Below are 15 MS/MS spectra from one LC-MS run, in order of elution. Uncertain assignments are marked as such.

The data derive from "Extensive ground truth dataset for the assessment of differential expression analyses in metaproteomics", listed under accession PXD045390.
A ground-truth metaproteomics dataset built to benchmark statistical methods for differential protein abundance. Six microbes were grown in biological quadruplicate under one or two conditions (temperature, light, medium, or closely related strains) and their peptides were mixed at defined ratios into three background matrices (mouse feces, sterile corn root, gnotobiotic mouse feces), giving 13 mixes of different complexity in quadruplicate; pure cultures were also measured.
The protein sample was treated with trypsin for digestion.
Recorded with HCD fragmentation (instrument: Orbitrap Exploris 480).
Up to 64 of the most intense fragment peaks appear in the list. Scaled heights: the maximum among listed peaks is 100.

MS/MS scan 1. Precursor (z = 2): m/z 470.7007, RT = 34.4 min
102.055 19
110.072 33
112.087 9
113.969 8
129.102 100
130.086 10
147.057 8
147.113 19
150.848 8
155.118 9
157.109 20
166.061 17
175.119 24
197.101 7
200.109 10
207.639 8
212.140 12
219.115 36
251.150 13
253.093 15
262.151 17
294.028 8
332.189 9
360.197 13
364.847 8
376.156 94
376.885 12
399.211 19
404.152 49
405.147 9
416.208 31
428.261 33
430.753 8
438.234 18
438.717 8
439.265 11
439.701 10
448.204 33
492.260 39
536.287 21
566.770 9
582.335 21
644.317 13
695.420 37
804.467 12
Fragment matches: no ion series assigned
Likeliest peptide: no peptide assigned

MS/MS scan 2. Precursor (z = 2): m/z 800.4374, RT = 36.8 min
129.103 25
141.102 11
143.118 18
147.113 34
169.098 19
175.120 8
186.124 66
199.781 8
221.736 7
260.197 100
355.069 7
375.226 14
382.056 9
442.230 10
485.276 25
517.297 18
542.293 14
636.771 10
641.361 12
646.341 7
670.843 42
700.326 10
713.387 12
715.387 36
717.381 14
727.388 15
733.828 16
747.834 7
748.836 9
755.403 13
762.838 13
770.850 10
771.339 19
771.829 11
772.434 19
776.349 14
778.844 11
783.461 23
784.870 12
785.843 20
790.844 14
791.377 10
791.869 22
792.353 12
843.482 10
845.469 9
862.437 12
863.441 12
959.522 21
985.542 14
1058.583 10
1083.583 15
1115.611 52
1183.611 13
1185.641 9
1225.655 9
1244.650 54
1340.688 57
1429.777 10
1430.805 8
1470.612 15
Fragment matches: no ion series assigned
Likeliest peptide: no peptide assigned

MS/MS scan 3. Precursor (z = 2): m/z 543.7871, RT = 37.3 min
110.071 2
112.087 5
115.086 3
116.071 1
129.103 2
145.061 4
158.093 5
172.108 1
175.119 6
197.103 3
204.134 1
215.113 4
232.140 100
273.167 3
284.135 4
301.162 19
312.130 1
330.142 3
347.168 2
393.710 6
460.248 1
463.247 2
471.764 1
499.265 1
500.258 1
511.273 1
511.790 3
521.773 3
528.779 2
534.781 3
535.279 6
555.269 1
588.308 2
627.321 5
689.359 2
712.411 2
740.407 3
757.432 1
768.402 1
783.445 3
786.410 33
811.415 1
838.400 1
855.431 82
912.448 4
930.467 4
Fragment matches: no ion series assigned
Likeliest peptide: no reliable match

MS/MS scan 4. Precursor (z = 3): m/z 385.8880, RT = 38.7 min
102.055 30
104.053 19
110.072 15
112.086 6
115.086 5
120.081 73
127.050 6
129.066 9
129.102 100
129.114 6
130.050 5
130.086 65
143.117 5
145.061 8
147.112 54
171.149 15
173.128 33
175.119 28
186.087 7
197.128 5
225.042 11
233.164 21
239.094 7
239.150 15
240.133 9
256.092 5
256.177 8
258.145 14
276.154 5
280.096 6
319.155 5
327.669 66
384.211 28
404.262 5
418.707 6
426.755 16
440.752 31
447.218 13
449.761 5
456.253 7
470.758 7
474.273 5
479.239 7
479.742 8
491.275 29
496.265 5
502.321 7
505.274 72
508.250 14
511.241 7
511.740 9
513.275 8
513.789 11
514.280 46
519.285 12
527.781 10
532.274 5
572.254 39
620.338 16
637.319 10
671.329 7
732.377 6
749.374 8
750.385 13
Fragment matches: 102.055 a1, 112.086 R-NH3 immonium, 129.102 y1-H2O, 129.114 R immonium, 130.086 y1-NH3, 147.112 y1, 258.145 y2-H2O, 276.154 y2, 319.155 b5-NH3²⁺, 327.669 b5²⁺, 384.211 b6²⁺, 440.752 b7²⁺, 496.265 b8-H2O²⁺, 502.321 y4, 505.274 b8²⁺, 750.385 b6-NH3
Likeliest peptide: ERRPDLLEK
Match confidence: favoured

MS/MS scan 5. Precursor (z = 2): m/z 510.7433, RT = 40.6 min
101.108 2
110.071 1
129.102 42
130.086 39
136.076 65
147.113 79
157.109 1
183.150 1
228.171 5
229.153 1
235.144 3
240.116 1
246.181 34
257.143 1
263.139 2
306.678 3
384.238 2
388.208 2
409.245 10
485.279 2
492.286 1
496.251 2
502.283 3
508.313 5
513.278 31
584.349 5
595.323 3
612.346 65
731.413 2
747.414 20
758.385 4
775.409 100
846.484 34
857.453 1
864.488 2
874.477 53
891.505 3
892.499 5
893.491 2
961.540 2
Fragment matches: no ion series assigned
Likeliest peptide: not identified
Part of the spectrum fits: RLNEVYVK (2+), giving 147.113 y1, 246.181 y2, 384.238 b3, 409.245 y3, 508.313 y4, 513.278 b4, 612.346 b5, 775.409 b6, 864.488 y7, 874.477 b7

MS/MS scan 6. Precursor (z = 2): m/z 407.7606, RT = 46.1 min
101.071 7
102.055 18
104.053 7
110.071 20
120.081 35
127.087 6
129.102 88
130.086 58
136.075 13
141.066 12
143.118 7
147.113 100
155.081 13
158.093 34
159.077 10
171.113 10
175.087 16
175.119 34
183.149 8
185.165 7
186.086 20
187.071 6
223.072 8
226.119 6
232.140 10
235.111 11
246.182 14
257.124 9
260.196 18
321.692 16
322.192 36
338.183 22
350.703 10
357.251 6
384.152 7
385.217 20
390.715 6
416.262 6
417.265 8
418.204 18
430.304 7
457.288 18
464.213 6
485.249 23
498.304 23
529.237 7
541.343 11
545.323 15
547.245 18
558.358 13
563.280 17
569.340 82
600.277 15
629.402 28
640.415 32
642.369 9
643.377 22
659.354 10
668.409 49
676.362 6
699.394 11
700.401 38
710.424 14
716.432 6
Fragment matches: 129.102 y1-H2O, 130.086 y1-NH3, 147.113 y1, 246.182 y2, 385.217 b3, 430.304 y4, 498.304 b4, 541.343 a5, 569.340 b5, 640.415 a6, 668.409 b6
Likeliest peptide: RLDLAVK
Match confidence: favoured

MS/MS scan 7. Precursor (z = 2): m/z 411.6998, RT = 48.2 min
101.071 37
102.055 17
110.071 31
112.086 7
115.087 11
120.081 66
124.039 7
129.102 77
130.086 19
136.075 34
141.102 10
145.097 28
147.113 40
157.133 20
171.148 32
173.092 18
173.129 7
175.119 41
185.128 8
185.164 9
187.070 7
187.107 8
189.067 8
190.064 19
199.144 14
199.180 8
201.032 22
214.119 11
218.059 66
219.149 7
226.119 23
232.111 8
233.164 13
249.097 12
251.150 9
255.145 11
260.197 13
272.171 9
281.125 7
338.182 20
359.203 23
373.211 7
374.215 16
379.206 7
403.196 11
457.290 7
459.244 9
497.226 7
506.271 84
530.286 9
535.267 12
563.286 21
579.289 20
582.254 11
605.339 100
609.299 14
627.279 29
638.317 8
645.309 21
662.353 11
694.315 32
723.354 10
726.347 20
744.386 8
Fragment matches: 112.086 R-NH3 immonium, 120.081 F immonium, 175.119 y1, 190.064 a2, 218.059 b2, 255.145 y2-NH3, 272.171 y2, 359.203 y3, 506.271 y4, 605.339 y5
Likeliest peptide: GC(+57.02)VFSPR
Match confidence: probable
Chemical formula: C35H55N11O10S
Theoretical neutral mass: 821.3854 Da
Error: -0.4 ppm

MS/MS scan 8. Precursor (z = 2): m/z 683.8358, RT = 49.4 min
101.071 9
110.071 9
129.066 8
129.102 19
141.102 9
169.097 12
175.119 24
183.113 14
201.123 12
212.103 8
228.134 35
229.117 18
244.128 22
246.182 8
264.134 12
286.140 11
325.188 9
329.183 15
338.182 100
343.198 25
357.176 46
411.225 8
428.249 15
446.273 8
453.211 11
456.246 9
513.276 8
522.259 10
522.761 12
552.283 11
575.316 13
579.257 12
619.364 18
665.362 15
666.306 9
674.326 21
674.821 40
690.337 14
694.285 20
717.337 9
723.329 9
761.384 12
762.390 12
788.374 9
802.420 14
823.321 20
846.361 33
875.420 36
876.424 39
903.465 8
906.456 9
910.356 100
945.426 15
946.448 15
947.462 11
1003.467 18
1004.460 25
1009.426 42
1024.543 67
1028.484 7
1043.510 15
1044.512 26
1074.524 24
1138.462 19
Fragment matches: no ion series assigned
Likeliest peptide: no peptide assigned
Part of the spectrum fits: NREIM(+15.99)GATNPANADEGTIR (3+), giving 175.119 y1, 446.273 y4, 513.276 b4, 575.316 y5, 690.337 y6, 717.337 b6, 761.384 y7, 788.374 b7, 875.420 y8, 1003.467 b9, 1043.510 y10

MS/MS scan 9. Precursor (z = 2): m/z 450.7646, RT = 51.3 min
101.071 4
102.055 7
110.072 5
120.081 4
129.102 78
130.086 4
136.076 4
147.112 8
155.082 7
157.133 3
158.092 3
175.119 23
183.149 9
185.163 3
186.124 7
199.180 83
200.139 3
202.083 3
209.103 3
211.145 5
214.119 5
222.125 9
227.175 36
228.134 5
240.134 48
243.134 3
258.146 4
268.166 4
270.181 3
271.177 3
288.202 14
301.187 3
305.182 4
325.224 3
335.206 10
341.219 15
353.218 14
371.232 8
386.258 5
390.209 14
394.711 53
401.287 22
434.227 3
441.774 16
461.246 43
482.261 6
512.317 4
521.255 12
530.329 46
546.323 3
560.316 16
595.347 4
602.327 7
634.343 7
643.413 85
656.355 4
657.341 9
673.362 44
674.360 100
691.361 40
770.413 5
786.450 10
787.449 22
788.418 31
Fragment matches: 158.092 y1-NH3, 175.119 y1, 199.180 a2, 222.125 y5-H2O²⁺, 227.175 b2, 240.134 int VAS-H2O, 258.146 int VAS, 341.219 b3, 390.209 y4, 461.246 y5, 560.316 y6, 674.360 y7, 770.413 y8-NH3, 787.449 y8
Likeliest peptide: ILNVASAGR
Match confidence: probable
Chemical formula: C38H69N13O12
Theoretical neutral mass: 899.5189 Da
Error: -4.7 ppm
Likely also present: LPGISESAK (2+), giving 147.112 y1, 211.145 b2, 268.166 b3, 305.182 y3, 434.227 y4, 521.255 y5, 634.343 y6, 691.361 y7, 788.418 y8

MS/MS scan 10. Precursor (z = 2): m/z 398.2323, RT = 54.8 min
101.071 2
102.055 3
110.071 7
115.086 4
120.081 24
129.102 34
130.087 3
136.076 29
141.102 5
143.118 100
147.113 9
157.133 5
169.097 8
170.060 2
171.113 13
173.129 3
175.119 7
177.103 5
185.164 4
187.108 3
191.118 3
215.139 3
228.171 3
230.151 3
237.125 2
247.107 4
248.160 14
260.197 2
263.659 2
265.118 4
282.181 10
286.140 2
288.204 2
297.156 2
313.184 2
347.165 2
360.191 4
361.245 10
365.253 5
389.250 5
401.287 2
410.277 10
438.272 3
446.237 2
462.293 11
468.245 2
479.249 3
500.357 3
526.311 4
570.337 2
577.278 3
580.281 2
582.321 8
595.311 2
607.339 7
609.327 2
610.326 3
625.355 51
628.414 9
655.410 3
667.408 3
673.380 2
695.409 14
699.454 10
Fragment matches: 129.102 y1-H2O, 130.087 y1-NH3, 136.076 Y immonium, 143.118 a2, 147.113 y1, 171.113 b2, 215.139 int TL, 230.151 y2-H2O, 237.125 int YT-CO, 247.107 int YT-H2O, 248.160 y2, 265.118 int YT, 313.184 y5²⁺, 361.245 y3, 462.293 y4, 479.249 int YTLT, 607.339 y5-H2O, 625.355 y5
Likeliest peptide: GIYTLTK
Match confidence: probable
Chemical formula: C37H62N8O11
Theoretical neutral mass: 794.4538 Da
Error: -4.7 ppm

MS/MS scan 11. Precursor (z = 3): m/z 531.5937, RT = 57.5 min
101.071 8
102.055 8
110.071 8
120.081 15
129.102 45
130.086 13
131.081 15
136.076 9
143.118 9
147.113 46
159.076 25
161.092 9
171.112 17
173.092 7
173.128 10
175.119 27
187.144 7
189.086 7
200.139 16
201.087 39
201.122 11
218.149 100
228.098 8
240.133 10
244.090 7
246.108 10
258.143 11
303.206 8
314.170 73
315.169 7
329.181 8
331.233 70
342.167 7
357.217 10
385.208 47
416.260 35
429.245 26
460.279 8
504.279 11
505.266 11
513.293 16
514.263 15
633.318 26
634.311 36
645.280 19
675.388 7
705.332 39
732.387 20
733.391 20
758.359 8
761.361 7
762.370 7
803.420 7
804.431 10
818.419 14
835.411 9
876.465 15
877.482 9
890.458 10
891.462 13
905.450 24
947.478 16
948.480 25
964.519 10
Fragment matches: 101.071 Q immonium, 120.081 F immonium, 129.102 y1-H2O, 130.086 y1-NH3, 147.113 y1, 200.139 b2, 315.169 b3, 429.245 y4, 645.280 b6, 675.388 y6, 758.359 b7, 835.411 y7, 948.480 y8
Likeliest peptide: KADSQDIC(+57.02)FVPQGK
Match confidence: probable
Chemical formula: C68H109N19O23S
Theoretical neutral mass: 1591.7664 Da
Error: -4.5 ppm
Likely also present: LGSAVESLER (2+), giving 171.112 b2, 175.119 y1, 258.143 b3, 329.181 b4, 504.279 y4, 633.318 y5, 732.387 y6, 803.420 y7, 890.458 y8, 947.478 y9

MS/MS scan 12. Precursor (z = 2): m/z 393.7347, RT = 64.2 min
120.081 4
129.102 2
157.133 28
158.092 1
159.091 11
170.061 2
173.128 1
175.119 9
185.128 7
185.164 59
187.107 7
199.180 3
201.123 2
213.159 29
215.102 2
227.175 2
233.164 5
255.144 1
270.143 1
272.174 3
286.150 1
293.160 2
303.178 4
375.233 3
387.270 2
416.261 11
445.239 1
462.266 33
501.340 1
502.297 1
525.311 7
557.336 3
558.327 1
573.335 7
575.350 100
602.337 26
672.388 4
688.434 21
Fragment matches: 157.133 a2, 158.092 y1-NH3, 159.091 W immonium, 175.119 y1, 185.128 b2, 286.150 y3-NH3, 293.160 y5-NH3²⁺, 303.178 y3, 416.261 y4, 602.337 y5
Likeliest peptide: LAWLAGR
Match confidence: uncertain

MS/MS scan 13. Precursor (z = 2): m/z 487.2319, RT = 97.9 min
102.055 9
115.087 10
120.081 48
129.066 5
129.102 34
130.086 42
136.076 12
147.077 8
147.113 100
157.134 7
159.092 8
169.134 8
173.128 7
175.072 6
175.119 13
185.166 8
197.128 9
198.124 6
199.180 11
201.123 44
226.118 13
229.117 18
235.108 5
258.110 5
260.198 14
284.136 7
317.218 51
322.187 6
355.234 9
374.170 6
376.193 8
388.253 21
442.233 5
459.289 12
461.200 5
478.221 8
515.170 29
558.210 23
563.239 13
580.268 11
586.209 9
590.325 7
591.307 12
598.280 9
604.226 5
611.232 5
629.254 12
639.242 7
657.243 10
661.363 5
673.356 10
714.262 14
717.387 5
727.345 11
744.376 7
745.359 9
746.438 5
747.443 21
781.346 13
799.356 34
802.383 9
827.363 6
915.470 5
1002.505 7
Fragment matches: no ion series assigned
Likeliest peptide: unassigned

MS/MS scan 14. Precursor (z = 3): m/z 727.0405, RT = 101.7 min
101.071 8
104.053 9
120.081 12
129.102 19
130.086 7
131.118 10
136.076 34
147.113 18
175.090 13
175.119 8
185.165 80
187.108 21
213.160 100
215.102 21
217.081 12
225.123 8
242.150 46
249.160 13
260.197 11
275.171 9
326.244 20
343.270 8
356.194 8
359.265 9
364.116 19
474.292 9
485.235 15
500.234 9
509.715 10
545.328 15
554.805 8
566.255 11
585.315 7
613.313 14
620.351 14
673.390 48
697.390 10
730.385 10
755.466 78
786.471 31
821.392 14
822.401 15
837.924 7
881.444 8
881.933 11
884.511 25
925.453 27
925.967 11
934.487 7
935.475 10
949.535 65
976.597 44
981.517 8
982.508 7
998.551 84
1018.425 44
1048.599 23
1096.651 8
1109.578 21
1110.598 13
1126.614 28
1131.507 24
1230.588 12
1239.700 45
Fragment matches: no ion series assigned
Likeliest peptide: unassigned
Part of the spectrum fits: IVLQNEPIADVLK (2+), giving 147.113 y1, 213.160 b2, 260.197 y2, 326.244 b3, 359.265 y3, 474.292 y4, 545.328 y5, 697.390 b6, 755.466 y7, 884.511 y8, 998.551 y9, 1126.614 y10, 1239.700 y11

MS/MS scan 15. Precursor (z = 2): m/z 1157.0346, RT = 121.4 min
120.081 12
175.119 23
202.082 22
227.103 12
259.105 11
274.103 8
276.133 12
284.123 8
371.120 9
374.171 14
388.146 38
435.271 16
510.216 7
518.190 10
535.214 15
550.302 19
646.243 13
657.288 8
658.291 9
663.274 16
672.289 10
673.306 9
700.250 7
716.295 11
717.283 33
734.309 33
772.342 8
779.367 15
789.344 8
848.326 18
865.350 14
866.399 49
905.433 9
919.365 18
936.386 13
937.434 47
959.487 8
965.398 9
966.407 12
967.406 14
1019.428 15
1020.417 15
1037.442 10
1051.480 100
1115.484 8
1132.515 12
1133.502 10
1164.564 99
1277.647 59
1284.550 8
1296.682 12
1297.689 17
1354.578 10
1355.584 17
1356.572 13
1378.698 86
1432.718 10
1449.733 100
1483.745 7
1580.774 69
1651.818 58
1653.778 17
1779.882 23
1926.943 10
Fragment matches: no ion series assigned
Likeliest peptide: unknown